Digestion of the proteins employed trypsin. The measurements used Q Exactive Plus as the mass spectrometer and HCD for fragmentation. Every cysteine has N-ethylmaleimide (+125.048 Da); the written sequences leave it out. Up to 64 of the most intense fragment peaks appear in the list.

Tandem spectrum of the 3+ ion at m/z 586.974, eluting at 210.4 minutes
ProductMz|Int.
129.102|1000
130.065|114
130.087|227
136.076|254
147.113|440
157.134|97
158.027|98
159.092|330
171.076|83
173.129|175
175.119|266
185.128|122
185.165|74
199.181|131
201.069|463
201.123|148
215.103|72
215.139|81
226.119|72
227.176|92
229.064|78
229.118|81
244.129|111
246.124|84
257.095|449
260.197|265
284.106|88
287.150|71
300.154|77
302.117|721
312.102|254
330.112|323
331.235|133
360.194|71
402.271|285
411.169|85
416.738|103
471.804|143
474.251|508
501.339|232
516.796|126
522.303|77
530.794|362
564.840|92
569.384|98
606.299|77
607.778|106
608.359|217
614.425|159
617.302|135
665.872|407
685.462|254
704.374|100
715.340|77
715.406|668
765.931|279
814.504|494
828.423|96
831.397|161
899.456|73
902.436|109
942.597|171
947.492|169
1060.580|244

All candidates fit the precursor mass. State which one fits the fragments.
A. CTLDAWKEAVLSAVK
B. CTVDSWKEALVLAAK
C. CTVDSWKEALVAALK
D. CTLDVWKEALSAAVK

CTVDSWKEALVAALK, listed as C.

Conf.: very high
Interpreted peaks: 129.102 is y1-H2O | 130.087 is y1-NH3 | 147.113 is y1 | 157.134 is int AL-CO | 159.092 is W immonium | 173.129 is int TV-CO | 185.128 is int AL | 201.069 is a1 | 201.123 is int TV | 215.103 is int VD | 260.197 is y2 | 302.117 is a2 | 312.102 is b2-H2O | 330.112 is b2 | 331.235 is y3 | 402.271 is y4 | 411.169 is b3-H2O | 471.804 is y9(2+) | 501.339 is y5 | 564.840 is y10(2+) | 608.359 is y11(2+) | 614.425 is y6 | 665.872 is y12(2+) | 685.462 is y7 | 715.406 is y13(2+) | 765.931 is y14(2+) | 814.504 is y8 | 942.597 is y9